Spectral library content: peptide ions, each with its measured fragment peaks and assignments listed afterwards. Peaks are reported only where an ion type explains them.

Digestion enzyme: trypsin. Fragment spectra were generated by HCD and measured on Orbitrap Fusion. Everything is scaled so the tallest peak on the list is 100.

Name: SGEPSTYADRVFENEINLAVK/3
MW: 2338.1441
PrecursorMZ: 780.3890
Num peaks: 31
157.10 19 internal-PS-28
167.08 6 internal-PS-18
185.09 11 internal-PS
187.07 17 internal-GE
227.10 14 internal-EP
228.13 13 internal-IN
246.18 19 y2
268.13 19 internal-PST-18
274.10 29 b3
286.14 12 internal-PST
299.17 10 internal-NLA
317.22 18 y3
357.18 6 internal-NEI
430.30 11 y4
544.35 18 y5
657.43 12 y6
689.35 34 y18^3
716.40 15 y12^2
773.91 12 y13^2
786.47 7 y7
809.43 49 y14^2
890.97 42 y15^2
900.52 11 y8
932.98 8 y16-17^2
941.49 80 y16^2
976.00 12 y17-18^2
985.01 78 y17^2
1025.02 13 y18-17^2
1029.56 13 y9
1033.53 100 y18^2
1176.63 7 y10
Est. probability: 99%

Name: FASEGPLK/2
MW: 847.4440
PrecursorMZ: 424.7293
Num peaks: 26
102.06 2 immonium E
120.08 100 immonium F
127.09 4 internal-GP-28
129.10 14 y1-18
130.09 6 y1-17
141.07 3 internal-AS-18
147.11 10 y1
155.08 8 internal-GP
159.08 2 internal-AS
183.15 5 internal-PL-28
191.12 24 a2
211.14 2 internal-PL
217.08 2 internal-SE
219.11 6 b2
260.20 3 y2
268.17 2 internal-GPL
274.10 2 internal-SEG
357.25 7 y3
371.15 1 internal-SEGP
414.27 17 y4
525.30 2 y5-18
543.31 3 y5
612.33 1 y6-18
630.35 17 y6
683.37 1 y7-18
701.38 11 y7
Est. probability: 99%